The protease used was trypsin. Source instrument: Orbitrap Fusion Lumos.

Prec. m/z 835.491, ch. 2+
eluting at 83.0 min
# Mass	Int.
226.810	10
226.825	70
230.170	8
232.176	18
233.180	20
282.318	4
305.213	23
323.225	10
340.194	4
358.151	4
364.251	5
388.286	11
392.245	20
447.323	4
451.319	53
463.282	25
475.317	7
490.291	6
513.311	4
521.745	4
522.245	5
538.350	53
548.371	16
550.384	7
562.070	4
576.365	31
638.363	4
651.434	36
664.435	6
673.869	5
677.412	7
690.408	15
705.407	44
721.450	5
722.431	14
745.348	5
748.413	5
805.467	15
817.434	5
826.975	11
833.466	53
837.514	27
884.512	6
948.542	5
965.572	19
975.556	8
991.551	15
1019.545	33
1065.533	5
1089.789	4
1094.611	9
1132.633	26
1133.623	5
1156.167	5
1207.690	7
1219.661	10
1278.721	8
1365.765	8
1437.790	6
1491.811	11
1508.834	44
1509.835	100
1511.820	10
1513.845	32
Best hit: (+304.21)-SALEQWLSK(+304.21) [0.99]
Modified residues: a TMTpro tag on the N-terminus and a TMTpro tag on K9 | Formula: C64[13C]14H126N14[15N]4O21 | Theoretical neutral mass: 1668.9696 Da | Explained intensity: 51% | Bonds covered: 8 of 8 | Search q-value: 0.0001 | Observed mass: 1668.967 Da | Residues the ladder does not order: none
Peak labels: intact tag = 305.213; a1 = 364.251; b1 = 392.245; y1 = 451.319; b2 = 463.282; y2 = 538.350; a3 = 548.371; b3 = 576.365; y3 = 651.434; a4 = 677.412; b4 = 705.407; a5 = 805.467; precursor-NH3++ = 826.975; b5 = 833.466; y4 = 837.514; y5-NH3 = 948.542; y5 = 965.572; a6 = 991.551; b6 = 1019.545; y6 = 1094.611; b7 = 1132.633; y7 = 1207.690; b8 = 1219.661